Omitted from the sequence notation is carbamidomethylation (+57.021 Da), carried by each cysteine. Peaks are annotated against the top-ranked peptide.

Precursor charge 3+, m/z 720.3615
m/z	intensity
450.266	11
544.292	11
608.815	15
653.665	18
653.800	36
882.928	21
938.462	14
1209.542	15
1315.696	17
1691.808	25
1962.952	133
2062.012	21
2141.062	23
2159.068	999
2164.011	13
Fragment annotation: precursor+ at 2159.068 | y19+ at 1962.952 | y12++ at 653.800 | y16+ at 1691.808 | y20+ at 2062.012 | b13+ at 1315.696 | b12++ at 608.815 | y11+ at 1209.542 | y18++ at 938.462 | b11++ at 544.292 | b5-H2O+ at 450.266
Likeliest peptide: PVSIANGTIPHEVYSEFGGGK
Assignment confidence: 90%
Alternative assignments: nothing close
Modifications: none; Elemental formula: C97H147N25O31; Calculated mass: 2158.0695 Da; Precursor error: -3.2 ppm; Residues the ladder does not order: I4-A5, N6-I9, Y14-K21

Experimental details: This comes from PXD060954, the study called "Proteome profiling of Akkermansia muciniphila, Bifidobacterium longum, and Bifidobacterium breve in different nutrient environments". Biological source: Akkermansia muciniphila ATCC BAA-835. Proteins were digested with trypsin. MS used: timsTOF Pro.